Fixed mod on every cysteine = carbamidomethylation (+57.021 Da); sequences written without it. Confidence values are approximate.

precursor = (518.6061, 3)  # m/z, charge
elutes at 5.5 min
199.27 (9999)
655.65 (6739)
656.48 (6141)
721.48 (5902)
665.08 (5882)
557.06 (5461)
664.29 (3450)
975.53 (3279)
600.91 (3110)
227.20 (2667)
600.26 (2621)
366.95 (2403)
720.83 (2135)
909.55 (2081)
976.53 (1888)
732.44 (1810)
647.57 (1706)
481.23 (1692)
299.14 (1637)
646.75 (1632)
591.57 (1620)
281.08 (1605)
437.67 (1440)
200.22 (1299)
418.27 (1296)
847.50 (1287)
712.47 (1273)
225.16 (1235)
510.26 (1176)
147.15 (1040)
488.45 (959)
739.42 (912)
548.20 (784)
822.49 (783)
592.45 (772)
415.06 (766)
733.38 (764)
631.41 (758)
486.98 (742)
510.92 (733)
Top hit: LLQSHGADTNVRDK
Confidence in the match: confident
Calculated mass: 1552.7958 Da
Share of listed intensity explained: 50%
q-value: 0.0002
Protein match: Ankyrin repeat domain-containing protein 2 (ANKRD2, Q9GZV1)
Location: 232-245
Measured neutral mass: 1552.796 Da
Residues whose order the peaks leave open: G6-A7, N10-V11
Identified fragments: a2 at 199.27; y10++ at 557.06; y12++ at 664.29; y9 at 975.53; b2 at 227.20; y11++ at 600.26; y6++ at 366.95; y13++ at 720.83; y9 13C at 976.53; y6 at 732.44; y13+++ at 481.23; b12++ at 646.75; y3 at 418.27; y7 at 847.50; b10-H2O++ at 510.26; y1 at 147.15; y9++ at 488.45; b8 at 822.49; y6 13C at 733.38; y5 at 631.41

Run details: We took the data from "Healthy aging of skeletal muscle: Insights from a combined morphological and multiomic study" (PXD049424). The biological source of the sample is Homo sapiens. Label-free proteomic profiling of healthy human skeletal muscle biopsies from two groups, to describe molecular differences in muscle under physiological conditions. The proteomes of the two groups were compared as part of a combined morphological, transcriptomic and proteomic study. Sample conditions: material: skeletal muscle biopsy; clinical group: healthy (no neuromuscular disorder); extract: whole tissue protein lysate, tryptic digest. Digestion of the proteins employed trypsin. Instrument: Orbitrap Fusion Lumos, HCD. Low-resolution MS/MS; allow 0.5 m/z on fragment masses.